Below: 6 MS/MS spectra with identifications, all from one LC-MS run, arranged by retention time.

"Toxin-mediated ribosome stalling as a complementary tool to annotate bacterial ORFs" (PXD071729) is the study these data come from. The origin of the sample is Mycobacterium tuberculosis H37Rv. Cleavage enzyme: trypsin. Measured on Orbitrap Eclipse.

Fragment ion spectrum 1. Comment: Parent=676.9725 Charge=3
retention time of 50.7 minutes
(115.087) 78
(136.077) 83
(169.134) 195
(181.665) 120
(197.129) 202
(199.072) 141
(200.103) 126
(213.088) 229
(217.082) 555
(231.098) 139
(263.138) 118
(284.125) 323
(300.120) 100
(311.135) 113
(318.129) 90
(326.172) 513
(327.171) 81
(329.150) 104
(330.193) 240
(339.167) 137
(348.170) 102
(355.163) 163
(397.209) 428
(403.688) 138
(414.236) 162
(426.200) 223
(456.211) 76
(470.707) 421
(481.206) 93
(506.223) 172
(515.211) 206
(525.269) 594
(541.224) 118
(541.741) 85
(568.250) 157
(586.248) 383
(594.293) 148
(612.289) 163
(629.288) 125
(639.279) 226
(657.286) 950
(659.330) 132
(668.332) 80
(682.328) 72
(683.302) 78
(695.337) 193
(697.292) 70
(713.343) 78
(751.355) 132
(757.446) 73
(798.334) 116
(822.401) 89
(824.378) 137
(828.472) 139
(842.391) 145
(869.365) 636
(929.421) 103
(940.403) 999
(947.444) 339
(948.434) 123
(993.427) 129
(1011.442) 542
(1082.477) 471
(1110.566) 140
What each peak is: 200.103 b_3 | 515.211 b_6 | 586.248 b_7 | 657.286 b_8 | 869.365 b_10 | 940.403 b_11 | 1011.442 b_12 | 1082.477 b_13 | 217.082 y_2-H2O | 318.129 y_3-H2O | 929.421 y_9-H2O | 639.279 b_8-H2O | 993.427 b_12-H2O | 115.087 a_2 | 629.288 a_8 | 169.134 internal PV-CO | 197.129 internal PV | 213.088 internal PD | 231.098 internal TE | 284.125 internal APD | 326.172 internal PVE | 355.163 internal AAPD | 397.209 internal APVE | 426.200 internal PDAAA | 525.269 internal PVEAQ
Putative peptide: AAGGEEAAPDAAAPVEAQSTES
How sure: fairly high

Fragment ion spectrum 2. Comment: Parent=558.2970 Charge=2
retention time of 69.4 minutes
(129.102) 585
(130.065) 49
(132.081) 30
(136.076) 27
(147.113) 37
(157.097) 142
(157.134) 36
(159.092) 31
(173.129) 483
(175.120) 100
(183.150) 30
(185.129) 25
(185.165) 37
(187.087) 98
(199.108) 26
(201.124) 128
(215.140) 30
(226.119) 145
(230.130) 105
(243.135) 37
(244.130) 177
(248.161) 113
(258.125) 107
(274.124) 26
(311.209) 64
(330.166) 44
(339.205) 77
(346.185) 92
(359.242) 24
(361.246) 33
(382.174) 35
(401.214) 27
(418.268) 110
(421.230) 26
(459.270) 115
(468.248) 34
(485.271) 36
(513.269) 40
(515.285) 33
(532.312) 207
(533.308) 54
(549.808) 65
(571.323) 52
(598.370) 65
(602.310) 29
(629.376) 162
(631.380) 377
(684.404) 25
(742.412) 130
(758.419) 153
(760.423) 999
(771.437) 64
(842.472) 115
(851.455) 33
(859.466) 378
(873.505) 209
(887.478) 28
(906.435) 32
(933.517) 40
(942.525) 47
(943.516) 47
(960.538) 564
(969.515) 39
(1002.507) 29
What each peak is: 175.120 y_1 | 401.214 y_3 | 571.323 y_5 | 684.404 y_6 | 771.437 y_7 | 842.472 y_8 | 1002.507 y_9 | 274.124 b_2
Putative peptide: IC[+57.0215]ASLGLPER
How sure: fairly high
Apparently also in the isolation window: GVSIEVNGLTK, 2+, precursor 558.82. Ions: 147.113 y_1 | 157.097 b_2 | 244.130 b_3 | 248.161 y_2 | 361.246 y_3 | 418.268 y_4 | 532.312 y_5 | 631.380 y_6 | 760.423 y_7 | 873.505 y_8 | 960.538 y_9

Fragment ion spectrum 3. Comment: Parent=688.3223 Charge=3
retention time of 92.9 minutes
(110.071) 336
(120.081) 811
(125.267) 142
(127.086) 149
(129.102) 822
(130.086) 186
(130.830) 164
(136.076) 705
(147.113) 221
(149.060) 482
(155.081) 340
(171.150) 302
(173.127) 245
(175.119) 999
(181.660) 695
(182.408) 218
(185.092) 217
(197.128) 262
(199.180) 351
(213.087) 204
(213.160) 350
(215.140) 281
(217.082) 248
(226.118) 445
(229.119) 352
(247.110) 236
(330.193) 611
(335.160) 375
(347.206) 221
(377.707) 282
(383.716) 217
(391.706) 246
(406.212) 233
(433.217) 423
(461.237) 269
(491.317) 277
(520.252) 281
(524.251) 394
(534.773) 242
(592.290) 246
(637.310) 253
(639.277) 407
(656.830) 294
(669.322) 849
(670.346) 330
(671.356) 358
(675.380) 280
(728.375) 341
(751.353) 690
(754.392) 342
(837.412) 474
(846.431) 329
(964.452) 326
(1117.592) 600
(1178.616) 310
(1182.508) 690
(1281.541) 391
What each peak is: 175.119 y_1 | 524.251 y_4 | 639.277 y_5 | 1182.508 y_10 | 1281.541 y_11 | 669.322 b_6 | 335.160 b_6(2+) | 391.706 b_7(2+) | 110.071 imm H | 136.076 imm Y
Putative peptide: KSGVC[+57.0215]HIVADDELDAYDR
How sure: fairly high

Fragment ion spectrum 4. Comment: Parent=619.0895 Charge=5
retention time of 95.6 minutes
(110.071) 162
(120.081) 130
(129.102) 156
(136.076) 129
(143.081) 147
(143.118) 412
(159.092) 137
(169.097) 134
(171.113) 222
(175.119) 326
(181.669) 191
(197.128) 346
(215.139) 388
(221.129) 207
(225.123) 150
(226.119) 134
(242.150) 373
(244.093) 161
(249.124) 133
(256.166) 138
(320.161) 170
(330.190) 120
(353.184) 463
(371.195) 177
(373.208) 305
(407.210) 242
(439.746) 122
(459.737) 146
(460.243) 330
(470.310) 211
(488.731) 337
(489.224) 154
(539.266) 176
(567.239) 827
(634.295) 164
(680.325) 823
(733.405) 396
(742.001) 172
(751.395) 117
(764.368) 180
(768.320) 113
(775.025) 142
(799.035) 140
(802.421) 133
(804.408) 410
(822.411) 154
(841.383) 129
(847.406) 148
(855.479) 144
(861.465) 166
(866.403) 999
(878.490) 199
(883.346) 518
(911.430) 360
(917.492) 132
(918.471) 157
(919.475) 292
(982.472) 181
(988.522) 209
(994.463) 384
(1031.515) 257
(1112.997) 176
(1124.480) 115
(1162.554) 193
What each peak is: 373.208 y_3 | 847.406 y_7 | 1031.515 y_9 | 1162.554 y_10 | 742.001 y_21(3+) | 775.025 y_22(3+) | 841.383 y_25(3+) | 171.113 b_2 | 242.150 b_3 | 129.102 y_1-H2O | 680.325 b_9-H2O | 143.118 a_2 | 244.093 internal ADG | 256.166 internal LAA | 110.071 imm H
Putative peptide: GLAAAADGAAVGC[+57.0215]GHAGDGNVHMAIAC[+57.0215]KDPEK
How sure: fairly high
Apparently also in the isolation window: ELQWLC[+57.0215]TMR, 2+, precursor 618.80. Ions: 175.119 y_1 | 371.195 b_3 | 407.210 y_3 | 567.239 y_4 | 866.403 y_6 | 994.463 y_7

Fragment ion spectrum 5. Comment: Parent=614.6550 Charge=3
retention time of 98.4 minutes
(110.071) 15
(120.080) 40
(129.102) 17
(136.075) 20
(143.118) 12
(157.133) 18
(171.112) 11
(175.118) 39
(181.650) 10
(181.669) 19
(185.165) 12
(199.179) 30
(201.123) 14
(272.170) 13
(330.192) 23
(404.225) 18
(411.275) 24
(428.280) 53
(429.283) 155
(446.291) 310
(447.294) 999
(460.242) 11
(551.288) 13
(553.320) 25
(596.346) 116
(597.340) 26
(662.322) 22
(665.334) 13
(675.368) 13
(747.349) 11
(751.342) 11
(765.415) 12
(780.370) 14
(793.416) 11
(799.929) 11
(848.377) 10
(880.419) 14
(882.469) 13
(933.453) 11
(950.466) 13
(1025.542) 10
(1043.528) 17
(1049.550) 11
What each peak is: 175.118 y_1 | 404.225 y_4 | 551.288 y_5 | 665.334 y_6 | 780.370 y_7 | 950.466 y_9 | 793.416 b_8 | 199.179 a_2 | 110.071 imm H | 120.080 imm F
Putative peptide: LLADGHSVVGLDNFATGR
How sure: fairly high

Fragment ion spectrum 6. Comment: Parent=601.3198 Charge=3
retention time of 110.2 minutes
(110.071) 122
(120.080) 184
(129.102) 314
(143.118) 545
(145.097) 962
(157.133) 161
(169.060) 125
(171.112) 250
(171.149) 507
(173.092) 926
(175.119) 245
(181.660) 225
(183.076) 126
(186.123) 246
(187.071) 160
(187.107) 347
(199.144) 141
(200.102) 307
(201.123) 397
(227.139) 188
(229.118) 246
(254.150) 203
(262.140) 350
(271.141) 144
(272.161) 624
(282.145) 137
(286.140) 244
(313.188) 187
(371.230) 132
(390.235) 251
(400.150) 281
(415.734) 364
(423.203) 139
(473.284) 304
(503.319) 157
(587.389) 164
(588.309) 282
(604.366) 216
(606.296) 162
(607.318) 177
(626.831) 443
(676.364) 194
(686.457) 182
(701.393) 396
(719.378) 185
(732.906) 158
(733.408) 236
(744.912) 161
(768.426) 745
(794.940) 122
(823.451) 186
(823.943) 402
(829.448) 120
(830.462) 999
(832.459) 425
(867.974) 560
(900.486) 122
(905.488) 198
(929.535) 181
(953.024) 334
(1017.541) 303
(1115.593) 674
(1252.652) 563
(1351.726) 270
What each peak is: 175.119 y_1 | 473.284 y_4 | 588.309 y_5 | 701.393 y_6 | 829.448 y_7 | 900.486 y_8 | 186.123 a_2 | 120.080 imm F
Putative peptide: NVALELFDAQLDQAVR
How sure: fairly high
Apparently also in the isolation window: TAVVEGLAQAIVHGEVPETLKDK, 4+, precursor 601.83. Ions: 173.092 b_2 | 262.140 y_2 | 272.161 b_3 | 371.230 b_4 | 390.235 y_3 | 503.319 y_4 | 604.366 y_5 | 733.408 y_6 | 830.462 y_7 | 929.535 y_8 | 1115.593 y_10 | 1252.652 y_11 | 1351.726 y_12